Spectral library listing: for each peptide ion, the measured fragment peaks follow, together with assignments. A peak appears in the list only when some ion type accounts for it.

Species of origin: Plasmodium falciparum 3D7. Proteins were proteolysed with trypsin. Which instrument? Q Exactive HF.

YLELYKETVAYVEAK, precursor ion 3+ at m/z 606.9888
-----
    129.102	29 "y1-H2O"
    130.086	5 "y1-NH3"
    136.076	100 "immonium Y"
    147.113	9 "y1"
    200.139	2 "y2-H2O"
    201.123	3 "y2-NH3"
    207.112	2 "int. AY-CO"
    215.138	10 "int. LE-CO"
    218.149	17 "y2"
    229.118	1 "int. VE"
    235.108	2 "int. AY"
    235.145	2 "int. YV-CO"
    243.133	11 "int. LE"
    249.159	43 "a2"
    258.145	2 "int. KE"
    263.138	2 "int. YV"
    277.154	12 "b2"
    292.165	6 "int. YK"
    300.156	2 "int. VEA"
    329.180	8 "y3-H2O"
    347.192	7 "y3"
    356.218	2 "int. LEL"
    406.198	3 "b3"
    446.260	6 "y4"
    569.309	2 "y10²⁺"
    609.325	7 "y5"
    680.357	9 "y6"
    779.423	2 "y7"
    880.476	5 "y8"
    991.497	2 "y9-H2O"
    1009.516	6 "y9"
    1137.615	2 "y10"
-----
Confidence: very strong, 99%

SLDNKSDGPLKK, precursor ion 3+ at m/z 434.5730
-----
    129.102	57 "y1-H2O"
    130.086	9 "y1-NH3"
    147.112	12 "y1"
    173.128	100 "a2"
    201.123	8 "b2"
    230.076	2 "int. DN"
    257.196	2 "y2-H2O"
    275.207	8 "y2"
    316.151	2 "b3"
    485.272	3 "y9-NH3²⁺"
    485.346	2 "y4"
    493.789	3 "y9²⁺"
    542.363	12 "y5"
    542.785	3 "y10-NH3²⁺"
    551.298	10 "y10²⁺"
    657.390	4 "y6"
    744.426	15 "y7"
    872.516	2 "y8"
-----
Confidence: very strong, 99%